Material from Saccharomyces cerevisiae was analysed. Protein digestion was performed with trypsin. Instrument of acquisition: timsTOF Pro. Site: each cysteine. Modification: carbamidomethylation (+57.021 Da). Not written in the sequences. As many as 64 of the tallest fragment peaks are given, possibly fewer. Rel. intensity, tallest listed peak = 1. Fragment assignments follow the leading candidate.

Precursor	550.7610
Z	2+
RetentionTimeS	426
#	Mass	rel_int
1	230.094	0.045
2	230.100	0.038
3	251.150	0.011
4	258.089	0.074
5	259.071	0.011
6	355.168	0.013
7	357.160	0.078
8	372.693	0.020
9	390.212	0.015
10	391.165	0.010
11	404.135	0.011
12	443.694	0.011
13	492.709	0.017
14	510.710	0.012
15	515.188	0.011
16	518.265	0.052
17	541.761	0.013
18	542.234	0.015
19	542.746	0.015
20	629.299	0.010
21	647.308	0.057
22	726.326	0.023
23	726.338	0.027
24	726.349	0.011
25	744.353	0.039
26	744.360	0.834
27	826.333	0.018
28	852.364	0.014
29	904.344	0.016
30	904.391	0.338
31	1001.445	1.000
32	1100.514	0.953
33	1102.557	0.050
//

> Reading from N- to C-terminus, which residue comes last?
R (arginine).

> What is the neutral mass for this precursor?
The m/z less the proton mass (1.00728), all multiplied by 2, is 1099.507 Da.

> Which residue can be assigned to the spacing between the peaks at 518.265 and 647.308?
The match is glutamate (E): gap 129.043, residue mass 129.043.

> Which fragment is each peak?
int(PC-CO) 230.094; int(PC) 258.089; b3 357.160; y3 390.212; y7-H2O++ 443.694; y8-NH3++ 492.709; int(CPEQ) 515.188; y4 518.265; y5-H2O 629.299; y5 647.308; y6-H2O 726.349; y6 744.360; y7 904.391; y8 1001.445; precursor 1100.514

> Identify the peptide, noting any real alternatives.
VPCPEQNTR (secure)